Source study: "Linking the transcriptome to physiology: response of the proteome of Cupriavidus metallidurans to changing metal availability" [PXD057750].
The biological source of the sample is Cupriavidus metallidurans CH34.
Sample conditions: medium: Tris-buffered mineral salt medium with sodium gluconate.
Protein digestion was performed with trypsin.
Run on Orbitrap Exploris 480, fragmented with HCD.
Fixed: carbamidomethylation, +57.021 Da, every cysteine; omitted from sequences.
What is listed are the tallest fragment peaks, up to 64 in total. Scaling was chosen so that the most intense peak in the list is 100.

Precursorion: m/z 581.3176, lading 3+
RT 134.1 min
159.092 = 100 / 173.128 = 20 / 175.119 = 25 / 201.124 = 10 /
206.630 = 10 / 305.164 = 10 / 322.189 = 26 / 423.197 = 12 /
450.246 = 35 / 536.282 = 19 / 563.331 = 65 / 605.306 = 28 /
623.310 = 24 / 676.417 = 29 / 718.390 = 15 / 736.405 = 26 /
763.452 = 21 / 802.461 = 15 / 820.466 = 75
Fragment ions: immonium W 159.092, int(SL-CO) 173.128, y(1) 175.119, int(SL) 201.124, y(2)-NH3 305.164, y(2) 322.189, int(ADHV) 423.197, y(3) 450.246, b(5) 536.282, y(4) 563.331, b(6)-H2O 605.306, b(6) 623.310, y(5) 676.417, b(7)-H2O 718.390, b(7) 736.405, y(6) 763.452, y(7)-H2O 802.461, y(7) 820.466
Sequence: IADHVSLWGSLLQFR
ID confidence: 99%
Mods: none | Chemical formula: C81H124N22O21 | Matched intensity: 98% | Backbone bonds with an ion: 10 of 14 | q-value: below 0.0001 | Organism: Cupriavidus metallidurans | Residues the ladder does not order: I1-V5